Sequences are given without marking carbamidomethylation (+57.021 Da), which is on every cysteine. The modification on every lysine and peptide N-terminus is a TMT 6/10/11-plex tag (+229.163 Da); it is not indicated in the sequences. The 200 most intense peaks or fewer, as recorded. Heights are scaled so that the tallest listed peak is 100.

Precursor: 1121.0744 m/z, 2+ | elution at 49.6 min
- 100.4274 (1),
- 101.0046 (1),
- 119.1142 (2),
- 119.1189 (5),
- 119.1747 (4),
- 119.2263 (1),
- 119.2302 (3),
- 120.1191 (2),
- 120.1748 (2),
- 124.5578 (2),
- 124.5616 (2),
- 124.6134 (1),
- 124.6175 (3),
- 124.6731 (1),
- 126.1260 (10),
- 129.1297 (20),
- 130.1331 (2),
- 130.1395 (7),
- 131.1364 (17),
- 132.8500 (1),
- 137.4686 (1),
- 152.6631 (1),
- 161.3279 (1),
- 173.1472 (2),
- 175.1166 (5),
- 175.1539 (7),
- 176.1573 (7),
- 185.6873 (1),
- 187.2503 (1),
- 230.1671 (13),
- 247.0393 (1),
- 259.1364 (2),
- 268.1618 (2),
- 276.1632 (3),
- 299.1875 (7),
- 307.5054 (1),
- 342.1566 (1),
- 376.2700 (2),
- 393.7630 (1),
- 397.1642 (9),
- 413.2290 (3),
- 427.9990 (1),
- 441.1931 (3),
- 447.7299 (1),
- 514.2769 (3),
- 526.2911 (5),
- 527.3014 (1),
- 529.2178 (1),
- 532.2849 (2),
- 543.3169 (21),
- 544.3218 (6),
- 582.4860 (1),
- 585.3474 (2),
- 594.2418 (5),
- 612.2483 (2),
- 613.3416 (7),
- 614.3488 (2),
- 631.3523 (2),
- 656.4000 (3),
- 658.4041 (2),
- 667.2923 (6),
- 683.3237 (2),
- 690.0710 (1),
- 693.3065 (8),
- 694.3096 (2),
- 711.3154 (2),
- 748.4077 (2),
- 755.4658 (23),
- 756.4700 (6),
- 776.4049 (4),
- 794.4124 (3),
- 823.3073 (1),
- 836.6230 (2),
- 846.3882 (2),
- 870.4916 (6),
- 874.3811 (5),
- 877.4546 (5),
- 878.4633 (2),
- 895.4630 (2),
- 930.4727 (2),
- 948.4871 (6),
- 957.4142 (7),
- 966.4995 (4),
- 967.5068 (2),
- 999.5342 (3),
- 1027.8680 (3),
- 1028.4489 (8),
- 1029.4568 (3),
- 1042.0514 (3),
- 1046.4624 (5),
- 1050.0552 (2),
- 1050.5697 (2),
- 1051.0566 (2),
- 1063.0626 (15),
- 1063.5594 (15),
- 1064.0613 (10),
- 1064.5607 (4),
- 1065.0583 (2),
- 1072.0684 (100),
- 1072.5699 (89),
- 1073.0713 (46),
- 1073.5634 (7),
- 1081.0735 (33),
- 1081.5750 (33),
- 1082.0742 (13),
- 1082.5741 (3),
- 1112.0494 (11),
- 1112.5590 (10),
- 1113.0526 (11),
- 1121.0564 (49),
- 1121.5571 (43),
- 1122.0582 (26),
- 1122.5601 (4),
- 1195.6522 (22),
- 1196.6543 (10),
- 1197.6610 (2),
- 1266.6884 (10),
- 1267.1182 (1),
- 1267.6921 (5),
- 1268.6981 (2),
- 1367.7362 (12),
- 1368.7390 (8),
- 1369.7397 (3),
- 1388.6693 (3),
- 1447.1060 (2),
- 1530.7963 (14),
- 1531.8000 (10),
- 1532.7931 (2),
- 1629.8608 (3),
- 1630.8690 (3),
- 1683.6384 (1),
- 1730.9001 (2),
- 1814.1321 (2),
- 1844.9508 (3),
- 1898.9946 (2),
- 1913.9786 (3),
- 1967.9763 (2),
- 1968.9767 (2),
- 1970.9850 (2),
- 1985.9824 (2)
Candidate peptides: {"S[+79.9663]NTVYTAPVEDVLPGITR": "99%"}
Modified residues: phosphorylation on S1 | Monoisotopic mass: 2240.1293 Da | Intensity explained: 73% | Backbone bonds with an ion: 14 of 17 | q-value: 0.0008 | Protein's organism: Clostridium acetobutylicum | Neutral mass: 2240.134 Da
Peak labels: 175.1166 y1, 276.1632 y2, 543.3169 y5, 656.4000 y6, 755.4658 y7, 870.4916 y8, 999.5342 y9, 1195.6522 y11, 1266.6884 y12, 1367.7362 y13, 1530.7963 y14, 1629.8608 y15, 1730.9001 y16, 1844.9508 y17, 397.1642 b1, 612.2483 b3, 711.3154 b4, 874.3811 b5, 1046.4624 b7, 259.1364 y2-NH3, 526.2911 y5-NH3, 413.2290 b2-H3PO4, 514.2769 b3-H3PO4, 594.2418 b3-H2O, 613.3416 b4-H3PO4, 693.3065 b4-H2O, 776.4049 b5-H3PO4, 877.4546 b6-H3PO4, 957.4142 b6-H2O, 948.4871 b7-H3PO4, 1028.4489 b7-H2O, 1388.6693 b11-H3PO4, 683.3237 a4, 846.3882 a5, 1072.0684 precursor-H3PO4 2+, 1112.0494 precursor-H2O 2+, 1121.0564 precursor 2+, 268.1618 APV internal, 441.1931 PVED internal, 230.1671 intact tag, 126.1260 reporter, 129.1297 reporter, 130.1331 reporter, 130.1395 reporter, 131.1364 reporter, 544.3218 y5 iso1, 614.3488 b4-H3PO4 iso1, 694.3096 b4-H2O iso1, 756.4700 y7 iso1, 878.4633 b6-H3PO4 iso1, 1029.4568 b7-H2O iso1, 1072.5699 precursor-H3PO4 2+ iso1, 1073.0713 precursor-H3PO4 2+ iso2, 1112.5590 precursor-H2O 2+ iso1, 1113.0526 precursor-H2O 2+ iso2, 1121.5571 precursor 2+ iso1, 1122.0582 precursor 2+ iso2, 1122.5601 precursor 2+ iso3, 1196.6543 y11 iso1, 1197.6610 y11 iso2, 1267.6921 y12 iso1, 1268.6981 y12 iso2, 1368.7390 y13 iso1, 1369.7397 y13 iso2, 1531.8000 y14 iso1, 1532.7931 y14 iso2, 1630.8690 y15 iso1

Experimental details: Biological source: Clostridium acetobutylicum. The sample: medium: P2 fermentation medium. Protease used: trypsin. Setup: Q Exactive, HCD.